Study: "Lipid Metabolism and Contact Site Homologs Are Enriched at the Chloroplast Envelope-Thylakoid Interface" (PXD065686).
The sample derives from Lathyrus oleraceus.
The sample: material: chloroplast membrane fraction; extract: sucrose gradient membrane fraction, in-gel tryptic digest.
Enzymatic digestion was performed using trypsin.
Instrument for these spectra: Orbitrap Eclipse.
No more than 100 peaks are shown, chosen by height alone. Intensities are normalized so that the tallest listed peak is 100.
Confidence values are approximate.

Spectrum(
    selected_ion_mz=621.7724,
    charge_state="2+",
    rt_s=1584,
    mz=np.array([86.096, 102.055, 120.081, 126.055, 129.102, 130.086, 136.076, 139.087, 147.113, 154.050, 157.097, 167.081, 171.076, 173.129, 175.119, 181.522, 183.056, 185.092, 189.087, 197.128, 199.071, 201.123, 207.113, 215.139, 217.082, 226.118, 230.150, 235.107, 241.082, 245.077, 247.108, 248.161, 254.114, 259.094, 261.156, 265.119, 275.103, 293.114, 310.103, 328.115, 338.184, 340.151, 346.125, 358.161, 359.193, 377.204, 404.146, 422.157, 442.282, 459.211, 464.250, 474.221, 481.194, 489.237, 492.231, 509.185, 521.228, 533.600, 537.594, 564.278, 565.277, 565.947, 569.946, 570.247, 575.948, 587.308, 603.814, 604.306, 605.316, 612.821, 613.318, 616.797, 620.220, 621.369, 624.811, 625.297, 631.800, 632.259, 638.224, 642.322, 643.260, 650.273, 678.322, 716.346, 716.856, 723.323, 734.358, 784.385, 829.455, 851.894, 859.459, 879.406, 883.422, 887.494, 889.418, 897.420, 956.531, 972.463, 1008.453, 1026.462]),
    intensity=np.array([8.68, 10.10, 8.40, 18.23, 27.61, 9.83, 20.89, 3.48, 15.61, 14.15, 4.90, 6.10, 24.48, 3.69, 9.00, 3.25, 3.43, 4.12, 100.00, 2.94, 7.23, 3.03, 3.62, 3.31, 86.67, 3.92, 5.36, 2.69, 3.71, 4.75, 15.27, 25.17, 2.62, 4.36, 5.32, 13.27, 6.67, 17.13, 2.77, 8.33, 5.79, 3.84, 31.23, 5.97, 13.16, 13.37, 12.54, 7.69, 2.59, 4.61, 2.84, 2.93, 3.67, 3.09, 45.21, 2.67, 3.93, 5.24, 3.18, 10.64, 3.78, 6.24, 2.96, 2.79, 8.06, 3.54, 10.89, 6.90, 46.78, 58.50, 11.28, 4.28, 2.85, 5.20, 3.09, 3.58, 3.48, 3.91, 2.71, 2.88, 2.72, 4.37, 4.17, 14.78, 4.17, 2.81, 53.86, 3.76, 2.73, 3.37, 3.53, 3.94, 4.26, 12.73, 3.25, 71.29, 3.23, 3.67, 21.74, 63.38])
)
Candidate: SEEYEIDETK (prob. 99%)
Molecular formula: C52H79N11O24; Precursor mass error: +0.2 ppm; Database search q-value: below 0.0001; Organism: Pisum sativum; Neutral mass: 1241.530 Da
Labelled peaks: [(189.087, "a2"), (217.082, "b2"), (897.420, "y7"), (1026.462, "y8"), (734.358, "y6"), (605.316, "y5"), (492.231, "y4"), (346.125, "b3"), (129.102, "y1-18"), (248.161, "y2"), (1008.453, "y8-18"), (136.076, "imm. Y"), (293.114, "internal EY"), (147.113, "y1"), (716.346, "y6-18"), (377.204, "y3"), (265.119, "internal EY-28"), (359.193, "y3-18"), (404.146, "internal EEY-18"), (102.055, "imm. E"), (130.086, "y1-17"), (86.096, "imm. L/I"), (328.115, "b3-18"), (422.157, "internal EEY"), (199.071, "b2-18"), (275.103, "internal EY-18"), (358.161, "internal EID"), (230.150, "y2-18"), (245.077, "internal DE"), (459.211, "internal IDET"), (259.094, "internal EE"), (879.406, "y7-18"), (521.228, "internal YEID"), (340.151, "internal EID-18"), (241.082, "internal EE-18"), (481.194, "a4"), (587.308, "y5-18"), (474.221, "y4-18"), (509.185, "b4")]